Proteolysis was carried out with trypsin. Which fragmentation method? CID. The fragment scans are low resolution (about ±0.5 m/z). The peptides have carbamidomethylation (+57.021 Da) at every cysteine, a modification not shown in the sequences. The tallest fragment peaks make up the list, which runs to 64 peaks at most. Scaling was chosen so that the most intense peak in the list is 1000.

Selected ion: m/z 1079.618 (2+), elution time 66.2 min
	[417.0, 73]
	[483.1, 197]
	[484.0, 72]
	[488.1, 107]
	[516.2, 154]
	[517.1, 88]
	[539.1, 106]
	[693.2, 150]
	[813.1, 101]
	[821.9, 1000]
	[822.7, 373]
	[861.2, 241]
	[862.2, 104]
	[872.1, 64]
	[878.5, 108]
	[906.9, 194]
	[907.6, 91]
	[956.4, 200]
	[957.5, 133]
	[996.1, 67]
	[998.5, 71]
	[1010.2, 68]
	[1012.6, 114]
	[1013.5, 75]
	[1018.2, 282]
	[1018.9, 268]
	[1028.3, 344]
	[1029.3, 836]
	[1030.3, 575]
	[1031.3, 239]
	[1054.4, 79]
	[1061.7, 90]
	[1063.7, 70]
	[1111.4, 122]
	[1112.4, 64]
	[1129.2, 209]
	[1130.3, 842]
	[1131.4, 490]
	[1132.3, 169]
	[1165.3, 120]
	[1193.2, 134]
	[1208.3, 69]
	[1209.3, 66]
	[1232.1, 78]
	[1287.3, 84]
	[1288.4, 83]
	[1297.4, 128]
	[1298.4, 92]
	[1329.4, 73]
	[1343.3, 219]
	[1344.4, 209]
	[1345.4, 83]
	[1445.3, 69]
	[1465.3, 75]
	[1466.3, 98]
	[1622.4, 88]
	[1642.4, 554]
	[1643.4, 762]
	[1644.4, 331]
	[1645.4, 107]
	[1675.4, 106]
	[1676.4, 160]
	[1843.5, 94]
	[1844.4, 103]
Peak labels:
y5 483.1
y7 +PL 693.2
y9 +PA 861.2
y11 +PA 1029.3
y12 +T 1130.3
y15 +GGV 1343.3
y18(2+) +PTT 821.9
y19(2+) +L 878.5
y20(2+) +G 906.9
y21(2+) +V 956.4
b5 516.2
b9 872.1
b11 +GV 1028.3
b12 +T 1129.2
b14 +PA 1297.4
b16 +PA 1465.3
b11-H2O 1010.2
b12-H2O 1111.4
b13-H2O 1208.3
a5 488.1
y5 M+1 484.0
y9 M+1 862.2
y11 M+1 1030.3
y12 M+1 1131.4
b13-H2O M+1 1209.3
b14 M+1 1298.4
y15 M+1 1344.4
Candidates, best first:
1. VFVGLPTTGGVTPAPAPLPAPAK | almost certain, 99%
Mods: none | Elemental formula: C102H164N24O27 | Precursor neutral mass: 2157.221 Da | Order not shown by the fragments: V1-F2, P6-T8, G10-V11, P13-A14, P15-A16, P17-L18, P19-K23